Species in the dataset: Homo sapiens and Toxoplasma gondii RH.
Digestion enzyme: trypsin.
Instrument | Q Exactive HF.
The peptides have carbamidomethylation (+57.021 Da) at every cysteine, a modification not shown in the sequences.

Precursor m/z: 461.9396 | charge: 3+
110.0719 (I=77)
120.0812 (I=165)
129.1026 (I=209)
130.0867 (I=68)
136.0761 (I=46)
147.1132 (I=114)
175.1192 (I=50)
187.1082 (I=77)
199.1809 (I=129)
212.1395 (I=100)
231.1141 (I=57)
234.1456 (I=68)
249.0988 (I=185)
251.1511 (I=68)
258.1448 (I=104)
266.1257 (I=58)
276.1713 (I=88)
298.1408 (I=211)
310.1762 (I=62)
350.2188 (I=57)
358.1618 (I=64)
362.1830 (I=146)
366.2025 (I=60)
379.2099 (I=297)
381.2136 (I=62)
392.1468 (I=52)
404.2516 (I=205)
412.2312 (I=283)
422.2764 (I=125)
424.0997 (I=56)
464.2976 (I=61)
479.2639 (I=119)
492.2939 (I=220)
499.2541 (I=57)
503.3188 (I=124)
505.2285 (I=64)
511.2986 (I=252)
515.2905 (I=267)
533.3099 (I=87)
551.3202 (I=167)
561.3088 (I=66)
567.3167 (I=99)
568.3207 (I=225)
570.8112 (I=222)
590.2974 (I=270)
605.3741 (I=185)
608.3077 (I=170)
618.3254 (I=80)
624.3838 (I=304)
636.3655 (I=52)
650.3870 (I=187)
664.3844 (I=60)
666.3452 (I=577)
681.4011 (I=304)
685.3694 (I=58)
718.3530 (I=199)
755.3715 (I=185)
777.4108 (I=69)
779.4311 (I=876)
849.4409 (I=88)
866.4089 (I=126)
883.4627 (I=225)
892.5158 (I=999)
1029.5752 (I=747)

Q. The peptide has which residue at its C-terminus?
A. The residue is lysine (K).

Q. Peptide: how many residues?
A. Its length is 11 residues.

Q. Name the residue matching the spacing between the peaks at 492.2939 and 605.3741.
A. gap=113.0802; residue=leucine or isoleucine (L/I); residue mass=113.0841

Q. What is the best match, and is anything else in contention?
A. ILQHLIDEFKK (secure)

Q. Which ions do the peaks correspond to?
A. 110.0719 [immonium H], 120.0812 [immonium F], 129.1026 [y1-H2O], 130.0867 [y1-NH3], 147.1132 [y1], 199.1809 [a2], 251.1511 [int. HL], 266.1257 [int. QH], 276.1713 [int. FK], 358.1618 [int. IDE], 379.2099 [int. LQH], 381.2136 [y6-H2O++], 392.1468 [int. DEF], 422.2764 [y3], 464.2976 [a4], 479.2639 [int. HLID], 492.2939 [b4], 505.2285 [int. IDEF], 515.2905 [y8++], 533.3099 [y4-H2O], 551.3202 [y4], 570.8112 [y9-NH3++], 605.3741 [b5], 666.3452 [y5], 779.4311 [y6], 892.5158 [y7], 1029.5752 [y8]

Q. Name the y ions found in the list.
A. y1, y3, y4, y5, y6, y7 and y8.

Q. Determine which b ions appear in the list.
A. b4 and b5.

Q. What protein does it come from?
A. Heat shock protein (BN1205_000570, B6KHU4, Toxoplasma gondii), residues 336 to 346.

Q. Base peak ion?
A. Identity of m/z 892.5158: y7 - the last 7 residues (LIDEFKK), charge 1+.